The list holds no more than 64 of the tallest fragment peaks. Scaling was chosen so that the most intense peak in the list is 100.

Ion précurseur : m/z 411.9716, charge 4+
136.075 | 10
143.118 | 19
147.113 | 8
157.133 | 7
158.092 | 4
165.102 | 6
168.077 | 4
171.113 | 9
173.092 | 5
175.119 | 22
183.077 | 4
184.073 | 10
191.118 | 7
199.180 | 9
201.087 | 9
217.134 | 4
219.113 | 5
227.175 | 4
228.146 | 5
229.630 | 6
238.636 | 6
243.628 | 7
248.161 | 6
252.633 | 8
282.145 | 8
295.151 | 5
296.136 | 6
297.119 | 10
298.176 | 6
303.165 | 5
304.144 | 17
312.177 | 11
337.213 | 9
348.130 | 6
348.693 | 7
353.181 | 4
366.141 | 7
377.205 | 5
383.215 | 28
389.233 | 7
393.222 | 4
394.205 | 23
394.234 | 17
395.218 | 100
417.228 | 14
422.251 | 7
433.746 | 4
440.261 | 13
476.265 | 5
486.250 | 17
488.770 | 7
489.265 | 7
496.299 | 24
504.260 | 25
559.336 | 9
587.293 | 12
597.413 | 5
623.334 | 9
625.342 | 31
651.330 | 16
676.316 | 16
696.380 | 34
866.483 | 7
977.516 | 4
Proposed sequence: RM(ox)LSFQGLAELAHR
Reliability: confident
Calculated monoisotopic mass: 1643.8566 Da
Error: +0.4 ppm
Bond coverage: 11 of 13
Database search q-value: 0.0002
Source protein: UDP-N-acetylglucosamine--peptide N-acetylglucosaminyltransferase 110 kDa subunit (OGT, O15294)
Protein positions: 17-30
Annotated peaks: int. GL-28 = 143.118, y1-17 = 158.092, int. GL = 171.113, int. AE-28 = 173.092, y1 = 175.119, int. AE-18 = 183.077, int. AE = 201.087, b4-18^2+ = 243.628, b4^2+ = 252.633, y2-17 = 295.151, b2 = 304.144, y2 = 312.177, y6^2+ = 348.693, y3 = 383.215, a3 = 389.233, b3 = 417.228, y8^2+ = 433.746, b4-64 = 440.261, a4 = 476.265, b4-18 = 486.250, y9-18^2+ = 488.770, y9-17^2+ = 489.265, y4 = 496.299, b4 = 504.260, a5 = 623.334, y5 = 625.342, b5 = 651.330, y6 = 696.380, y8 = 866.483, y9-17 = 977.516

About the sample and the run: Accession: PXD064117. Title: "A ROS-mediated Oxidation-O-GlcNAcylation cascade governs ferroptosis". Species of origin: Homo sapiens. Sample conditions: material: gel band of OGT protein; extract: SDS-PAGE in-gel trypsin digest. Proteolytic enzyme: trypsin. The peptide ions were fragmented by HCD; the mass spectrometer was Orbitrap Fusion Lumos.